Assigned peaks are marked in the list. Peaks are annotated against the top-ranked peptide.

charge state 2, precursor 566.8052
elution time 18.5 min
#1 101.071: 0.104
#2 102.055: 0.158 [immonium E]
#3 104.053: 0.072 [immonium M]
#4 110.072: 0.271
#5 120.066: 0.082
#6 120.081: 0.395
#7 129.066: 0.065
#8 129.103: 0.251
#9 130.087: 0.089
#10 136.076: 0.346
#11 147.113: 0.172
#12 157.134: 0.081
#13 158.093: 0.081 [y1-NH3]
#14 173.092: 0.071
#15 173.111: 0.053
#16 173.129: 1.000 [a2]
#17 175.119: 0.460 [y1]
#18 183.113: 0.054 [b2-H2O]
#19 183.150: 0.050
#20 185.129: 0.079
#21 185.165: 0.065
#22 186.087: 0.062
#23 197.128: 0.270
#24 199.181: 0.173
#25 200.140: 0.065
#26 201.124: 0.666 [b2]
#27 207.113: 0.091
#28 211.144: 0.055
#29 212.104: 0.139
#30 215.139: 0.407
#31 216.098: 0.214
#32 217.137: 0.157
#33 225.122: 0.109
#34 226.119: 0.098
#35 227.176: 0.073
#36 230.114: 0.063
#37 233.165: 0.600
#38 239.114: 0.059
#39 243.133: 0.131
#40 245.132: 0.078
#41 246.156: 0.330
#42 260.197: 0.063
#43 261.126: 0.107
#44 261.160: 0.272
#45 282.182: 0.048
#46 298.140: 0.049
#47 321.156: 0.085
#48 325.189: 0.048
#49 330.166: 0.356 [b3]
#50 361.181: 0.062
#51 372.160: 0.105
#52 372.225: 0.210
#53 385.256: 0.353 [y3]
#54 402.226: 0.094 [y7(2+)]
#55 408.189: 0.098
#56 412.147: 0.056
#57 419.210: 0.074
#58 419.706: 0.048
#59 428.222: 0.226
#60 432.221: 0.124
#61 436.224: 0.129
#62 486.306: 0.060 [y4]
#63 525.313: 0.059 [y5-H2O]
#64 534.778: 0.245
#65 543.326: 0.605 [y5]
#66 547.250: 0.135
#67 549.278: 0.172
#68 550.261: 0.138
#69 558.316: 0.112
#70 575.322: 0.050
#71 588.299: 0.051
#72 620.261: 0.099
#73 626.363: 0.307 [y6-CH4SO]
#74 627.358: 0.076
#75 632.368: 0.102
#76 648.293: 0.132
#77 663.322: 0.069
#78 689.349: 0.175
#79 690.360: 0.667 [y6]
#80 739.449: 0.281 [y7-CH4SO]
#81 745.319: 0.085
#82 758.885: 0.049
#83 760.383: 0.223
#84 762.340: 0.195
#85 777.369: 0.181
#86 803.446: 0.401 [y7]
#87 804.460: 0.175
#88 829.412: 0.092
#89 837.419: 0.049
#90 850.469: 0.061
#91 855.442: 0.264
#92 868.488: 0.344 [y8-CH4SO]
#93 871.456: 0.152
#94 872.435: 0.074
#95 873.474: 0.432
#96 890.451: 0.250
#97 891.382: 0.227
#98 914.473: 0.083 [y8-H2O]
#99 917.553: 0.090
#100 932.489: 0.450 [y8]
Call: SLEIM[Oxidation]GTPIR (99%)
Mods: oxidation on M5; Molecular formula: C48H85N13O16S; Mass error: +0.0 ppm; Explained intensity: 37%; Backbone bonds with an ion: 7 of 9; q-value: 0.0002; Protein match: GTPase Der (der, Q9KTW7); Position in protein: 448-457; Species: Vibrio cholerae; Residues whose order the peaks leave open: S1-L2, P8-I9
Apparently also in the isolation window: FLLATTDPQK, 2+, precursor 567.31. Ions: 147.113 y1 | 261.160 b2 | 372.225 y3 | 588.299 y5 | 689.349 y6 | 760.383 y7 | 873.474 y8

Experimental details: The sample was sourced from Vibrio cholerae O1 biovar El Tor str. N16961. Recorded for this sample: strain: N16961; material: membrane fraction; fraction: gel band 10. enzyme=trypsin. Data were collected on Orbitrap Fusion Lumos.